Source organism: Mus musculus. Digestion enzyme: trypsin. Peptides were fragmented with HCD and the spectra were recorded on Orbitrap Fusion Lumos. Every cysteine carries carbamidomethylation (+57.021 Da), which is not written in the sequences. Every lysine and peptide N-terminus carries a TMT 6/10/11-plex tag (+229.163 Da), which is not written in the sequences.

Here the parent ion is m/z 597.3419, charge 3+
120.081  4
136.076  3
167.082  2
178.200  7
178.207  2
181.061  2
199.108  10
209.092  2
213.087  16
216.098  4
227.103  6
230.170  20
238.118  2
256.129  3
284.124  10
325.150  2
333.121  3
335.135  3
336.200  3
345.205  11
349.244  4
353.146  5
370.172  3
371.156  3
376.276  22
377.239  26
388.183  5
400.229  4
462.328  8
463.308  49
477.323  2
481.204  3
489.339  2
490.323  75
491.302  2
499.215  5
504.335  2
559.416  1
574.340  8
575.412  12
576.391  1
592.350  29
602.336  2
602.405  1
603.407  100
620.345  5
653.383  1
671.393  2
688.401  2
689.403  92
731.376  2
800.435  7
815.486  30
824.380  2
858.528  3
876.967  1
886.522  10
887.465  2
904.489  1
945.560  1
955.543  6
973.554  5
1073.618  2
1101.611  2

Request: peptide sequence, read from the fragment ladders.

Precursor record: m/z 597.3419 | charge 3+ | neutral mass 1789.004 Da.

From a start of water plus a proton (19.018), the y ions read from the C-terminal end:
y1 376.276: +357.258 = K(+229.16)
y2 463.308: +87.032 = S
y3 592.350: +129.042 = E
y4 689.403: +97.053 = P
y6 904.489: +215.086 = maybe N + T, or Q + S; order not shown
Step from the last y ion to MH+: 885.52 = a gap that this step does not resolve

Stepping through the b ions from the N-terminus, beginning from a proton (1.007):
b1 377.239: +376.232 = F with the terminal +229.16
b2 490.323: +113.084 = L/I
b3 603.407: +113.084 = L/I
b5 815.486: +212.079 = maybe D + P; order not shown
b6 886.522: +71.036 = A
b7 973.554: +87.032 = S
b8 1101.611: +128.057 = Q

Putting the steps together: FLL[gap 212.079]ASQPESK. This is not a full sequence. L is written for L/I.

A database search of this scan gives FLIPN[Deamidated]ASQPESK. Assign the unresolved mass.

Gap 212.079 -> PN[Deamidated] (212.080)
The peptide's calculated mass is 1789.003 Da.

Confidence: confident
Fragment annotation:
* 603.407 = b3
* 689.403 = y4
* 490.323 = b2
* 463.308 = y2
* 815.486 = b5
* 592.350 = y3
* 377.239 = b1
* 376.276 = y1
* 230.170 = intact tag
* 213.087 = int PN[Deamidated]
* 575.412 = a3
* 345.205 = y4^2
* 284.124 = int PN[Deamidated]A
* 886.522 = b6
* 199.108 = int PE-CO
* 462.328 = a2
* 574.340 = y3-H2O
* 800.435 = y5-NH3
* 227.103 = int PE
* 955.543 = b7-H2O
* 499.215 = int PN[Deamidated]ASQ
* 973.554 = b7
* 349.244 = a1
* 400.229 = y5-H2O^2
* 120.081 = immonium F
* 216.098 = int SQ
* 371.156 = int PN[Deamidated]AS
* 336.200 = y4-H2O^2
* 858.528 = a6
* 1101.611 = b8
* 209.092 = int PE-H2O
* 887.465 = y6-NH3
* 671.393 = y4-H2O
* 1073.618 = a8
* 904.489 = y6
* 945.560 = a7